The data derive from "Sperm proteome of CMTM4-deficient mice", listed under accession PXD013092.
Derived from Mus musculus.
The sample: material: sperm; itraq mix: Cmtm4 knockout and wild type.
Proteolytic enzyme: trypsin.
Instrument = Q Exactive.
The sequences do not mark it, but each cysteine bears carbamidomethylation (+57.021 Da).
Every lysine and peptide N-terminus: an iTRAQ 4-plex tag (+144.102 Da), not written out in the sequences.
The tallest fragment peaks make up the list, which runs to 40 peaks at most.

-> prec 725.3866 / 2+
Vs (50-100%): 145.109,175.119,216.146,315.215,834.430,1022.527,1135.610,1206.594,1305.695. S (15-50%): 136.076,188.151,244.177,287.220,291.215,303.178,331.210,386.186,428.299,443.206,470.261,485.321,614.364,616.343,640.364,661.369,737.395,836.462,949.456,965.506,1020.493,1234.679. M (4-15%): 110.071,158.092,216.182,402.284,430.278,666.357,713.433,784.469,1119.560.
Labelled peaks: {"175.119": "y1", "834.430": "y7", "949.456": "y8", "1020.493": "y9", "1119.560": "y10", "1206.594": "y11", "244.177": "b1", "331.210": "b2", "430.278": "b3", "616.343": "b5", "158.092": "y1-NH3", "386.186": "y3-NH3", "443.206": "y4-NH3", "216.182": "a1", "402.284": "a3", "145.109": "cleaved tag"}
First choice: VSVADVQFGPMR, 99%
Chemical formula: C61[13C]3H104N17[15N]O18S
Calculated mass: 1448.7568 Da
Explained intensity: 38%
Protein match: High affinity cAMP-specific and IBMX-insensitive 3',5'-cyclic phosphodiesterase 8A (Pde8a, O88502)
Taxon: Mus musculus
Precursor neutral mass: 1448.759 Da
Order taken from the database: V6-M11